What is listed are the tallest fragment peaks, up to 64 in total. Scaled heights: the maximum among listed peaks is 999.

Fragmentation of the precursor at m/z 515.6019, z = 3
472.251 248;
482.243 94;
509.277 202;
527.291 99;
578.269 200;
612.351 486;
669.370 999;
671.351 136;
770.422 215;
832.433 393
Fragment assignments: 612.351 is y(5), 669.370 is y(6), 832.433 is y(7), 527.291 is b(5), 509.277 is b(5)-H2O
Likeliest peptide: TPQSIWYGPDRPK
Match probability: 90%
Modifications: none; Elemental formula: C71H105N19O20; Calculated mass: 1543.7783 Da; Matched intensity: 71%; Cleavages seen: 4 of 12; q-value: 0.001; Neutral mass: 1543.784 Da; Order taken from the database: T1-I5, P9-K13

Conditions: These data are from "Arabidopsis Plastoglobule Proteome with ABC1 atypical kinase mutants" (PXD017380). Sample origin: Arabidopsis thaliana. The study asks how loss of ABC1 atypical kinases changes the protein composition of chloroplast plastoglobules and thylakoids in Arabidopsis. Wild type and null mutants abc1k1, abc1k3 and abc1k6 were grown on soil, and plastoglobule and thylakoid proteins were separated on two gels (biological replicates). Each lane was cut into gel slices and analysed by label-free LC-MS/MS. Recorded for this sample: strain: Col-0; time: 2.5 weeks growth; medium: soil, 16 hour photoperiod. The peptides come from proteins digested with trypsin. Instrument for these spectra: Q Exactive.